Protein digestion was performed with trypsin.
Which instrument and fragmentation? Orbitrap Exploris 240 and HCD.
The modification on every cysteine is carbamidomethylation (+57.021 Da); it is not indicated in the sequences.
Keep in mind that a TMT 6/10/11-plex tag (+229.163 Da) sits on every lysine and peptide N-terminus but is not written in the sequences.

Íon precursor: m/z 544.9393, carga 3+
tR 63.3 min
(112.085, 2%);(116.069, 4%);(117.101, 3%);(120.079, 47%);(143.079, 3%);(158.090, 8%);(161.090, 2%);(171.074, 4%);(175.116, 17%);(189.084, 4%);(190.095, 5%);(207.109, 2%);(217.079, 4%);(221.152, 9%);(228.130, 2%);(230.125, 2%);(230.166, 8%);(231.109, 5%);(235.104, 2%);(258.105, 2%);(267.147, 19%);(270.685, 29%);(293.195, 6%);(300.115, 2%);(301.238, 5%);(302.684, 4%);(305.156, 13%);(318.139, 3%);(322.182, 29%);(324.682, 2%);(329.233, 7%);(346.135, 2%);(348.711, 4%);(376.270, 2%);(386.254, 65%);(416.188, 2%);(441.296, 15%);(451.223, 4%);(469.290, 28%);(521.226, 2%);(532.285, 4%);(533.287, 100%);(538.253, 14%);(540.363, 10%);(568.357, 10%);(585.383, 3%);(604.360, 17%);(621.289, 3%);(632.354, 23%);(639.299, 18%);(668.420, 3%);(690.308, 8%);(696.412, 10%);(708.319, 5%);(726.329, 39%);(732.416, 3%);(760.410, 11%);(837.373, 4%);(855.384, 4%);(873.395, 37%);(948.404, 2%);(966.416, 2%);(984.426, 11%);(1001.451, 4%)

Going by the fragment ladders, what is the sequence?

The uncharged mass of the precursor at m/z 544.9393 (3+) is 1631.796 Da.

y ions read from the C-terminal end; the starting point is water plus a proton (19.018):
y1 175.116: +156.098 = R
y2 322.182: +147.066 = F
y3 451.223: +129.041 = E
y4 538.253: +87.030 = S
y5 639.299: +101.046 = T
y6 726.329: +87.030 = S
y7 873.395: +147.066 = F
y8 1001.451: +128.056 = Q
From the last y ion up to MH+: 631.35 = a stretch that the mass alone does not identify

b series read N-terminus first; origin at a proton (1.007):
b1 329.233: +328.226 = V with the terminal +229.16
b2 386.254: +57.021 = G
b3 533.287: +147.033 = M(+15.99)
b4 632.354: +99.067 = V
b5 760.410: +128.056 = Q

VGM[Oxidation]VQFSTSEFR, calculated mass 1631.818 Da, is the peptide that was matched.

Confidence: 0.99
Peak assignments: 533.287 b3, 386.254 b2, 120.079 immonium F, 726.329 y6, 873.395 y7, 322.182 y2, 469.290 b3-64, 632.354 b4, 639.299 y5, 604.360 a4, 175.116 y1, 538.253 y4, 305.156 y2-17, 760.410 b5, 984.426 y8-17, 568.357 b4-64, 696.412 b5-64, 158.090 y1-17, 230.166 whole tag, 329.233 b1, 708.319 y6-18, 301.238 a1, 217.079 internal SE, 1001.451 y8, 855.384 y7-18, 451.223 y3, 171.074 internal ST-18, 189.084 internal ST, 621.289 y5-18, 732.416 a5, 112.085 immonium R-17, 207.109 internal FS-28, 228.130 internal VQ, 521.226 y4-17, 235.104 internal FS, 161.090 internal ST-28